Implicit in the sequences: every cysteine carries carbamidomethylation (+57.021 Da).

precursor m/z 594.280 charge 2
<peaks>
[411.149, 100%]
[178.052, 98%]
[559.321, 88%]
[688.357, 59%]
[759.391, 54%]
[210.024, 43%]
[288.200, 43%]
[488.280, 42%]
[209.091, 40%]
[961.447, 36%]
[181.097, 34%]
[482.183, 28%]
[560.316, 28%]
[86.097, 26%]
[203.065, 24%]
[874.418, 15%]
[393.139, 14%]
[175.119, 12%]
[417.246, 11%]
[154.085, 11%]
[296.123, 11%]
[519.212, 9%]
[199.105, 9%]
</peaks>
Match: EPSDAEAAELR (confidence 0.99)
Mods: none
Bond coverage: 9 of 10
Protein match: Fused isobutyryl-CoA mutase (icmF, A0A9R0NUS2)
Position in protein: 694-704
Taxon: Amycolatopsis mediterranei
Observed mass: 1186.545 Da
Residues whose order the peaks leave open: E1-P2
Peak identities:
immonium L/I	86.097
y1	175.119
a2	199.105
int SD	203.065
b2-H2O	209.091
y2	288.200
b3-H2O	296.123
b4-H2O	411.149
y3	417.246
b5-H2O	482.183
y4	488.280
y5	559.321
y6	688.357
y7	759.391
y8	874.418
y9	961.447

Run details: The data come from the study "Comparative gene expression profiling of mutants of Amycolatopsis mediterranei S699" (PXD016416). Organism: Amycolatopsis mediterranei S699. Conditions of this sample: material: cells. enzyme=trypsin. The peptides were measured on Q Exactive.